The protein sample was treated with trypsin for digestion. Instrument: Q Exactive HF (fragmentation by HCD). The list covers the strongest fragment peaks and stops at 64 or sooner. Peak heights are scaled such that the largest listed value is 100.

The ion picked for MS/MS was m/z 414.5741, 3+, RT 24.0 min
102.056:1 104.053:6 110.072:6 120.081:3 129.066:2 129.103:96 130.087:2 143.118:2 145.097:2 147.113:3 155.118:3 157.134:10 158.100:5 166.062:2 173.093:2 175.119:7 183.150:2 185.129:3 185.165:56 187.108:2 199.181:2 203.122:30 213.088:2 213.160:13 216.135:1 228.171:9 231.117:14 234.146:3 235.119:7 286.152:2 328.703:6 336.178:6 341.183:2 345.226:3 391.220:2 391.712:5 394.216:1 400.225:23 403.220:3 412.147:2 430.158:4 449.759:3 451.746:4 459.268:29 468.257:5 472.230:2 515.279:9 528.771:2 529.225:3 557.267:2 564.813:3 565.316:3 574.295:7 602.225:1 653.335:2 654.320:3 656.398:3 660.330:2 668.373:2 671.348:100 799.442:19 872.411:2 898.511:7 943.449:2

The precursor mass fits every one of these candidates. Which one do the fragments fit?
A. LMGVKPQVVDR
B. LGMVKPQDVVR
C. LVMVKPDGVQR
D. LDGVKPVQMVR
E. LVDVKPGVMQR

Answer: C
In terms of matched b and y ions, the counts are 2 for A, 2 for B, 12 for C, 2 for D and 4 for E.

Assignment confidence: 0.99
Peak identities:
104.053,M immonium
175.119,y1
185.165,a2
203.122,VM-CO internal
213.088,PD internal
213.160,b2
228.171,VK internal
231.117,VM internal
286.152,y2-NH3
336.178,y6++
341.183,KPD internal
391.220,y7-H2O++
391.712,y7-NH3++
400.225,y7++
449.759,y8++
459.268,y4
515.279,y9++
557.267,y5-NH3
564.813,y10++
565.316,y10++ isotope
574.295,y5
653.335,y6-H2O
654.320,y6-NH3
671.348,y6
799.442,y7
898.511,y8